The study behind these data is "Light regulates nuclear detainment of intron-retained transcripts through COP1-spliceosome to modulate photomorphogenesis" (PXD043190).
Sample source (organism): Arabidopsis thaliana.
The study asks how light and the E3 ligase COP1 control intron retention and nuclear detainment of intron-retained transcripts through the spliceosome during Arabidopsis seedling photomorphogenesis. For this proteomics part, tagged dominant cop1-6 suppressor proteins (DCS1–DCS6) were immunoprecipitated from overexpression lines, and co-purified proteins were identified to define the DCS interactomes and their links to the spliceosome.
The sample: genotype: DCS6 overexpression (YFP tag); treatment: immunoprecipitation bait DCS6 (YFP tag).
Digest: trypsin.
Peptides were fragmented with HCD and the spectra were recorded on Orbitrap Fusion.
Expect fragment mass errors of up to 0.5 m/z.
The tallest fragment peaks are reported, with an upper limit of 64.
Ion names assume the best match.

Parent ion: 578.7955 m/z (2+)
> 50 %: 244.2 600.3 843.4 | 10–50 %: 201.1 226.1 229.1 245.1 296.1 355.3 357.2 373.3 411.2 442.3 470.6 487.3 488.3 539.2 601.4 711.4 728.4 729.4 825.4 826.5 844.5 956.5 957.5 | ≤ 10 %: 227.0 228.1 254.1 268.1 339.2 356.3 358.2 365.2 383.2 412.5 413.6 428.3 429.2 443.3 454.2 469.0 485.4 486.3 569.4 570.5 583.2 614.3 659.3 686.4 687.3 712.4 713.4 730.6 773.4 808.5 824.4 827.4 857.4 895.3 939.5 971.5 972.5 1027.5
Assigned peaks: 201.1 b2 | 226.1 y2-H2O | 244.2 y2 | 296.1 b3-H2O | 355.3 y3-H2O | 373.3 y3 | 411.2 b4-H2O | 429.2 b4 | 487.3 y4 | 488.3 y4 M+1 | 539.2 b5-H2O | 583.2 y5-NH3 | 600.3 y5 | 601.4 y5 M+1 | 711.4 y6-NH3 | 712.4 y6-NH3 M+1 | 728.4 y6 | 729.4 y6 M+1 | 825.4 y7-H2O | 826.5 y7-NH3 | 827.4 y7-NH3 M+1 | 843.4 y7 | 844.5 y7 M+1 | 939.5 y8-NH3 | 956.5 y8 | 957.5 y8 M+1 | 1027.5 y9
Likeliest peptide: EALDQINEPK
Assignment confidence: very high, 99%
Formula: C49H81N13O19
Calculated mass: 1155.5772 Da
Intensity explained: 72%
Bonds covered: 8 of 9
Stretches of unproven order: P9-K10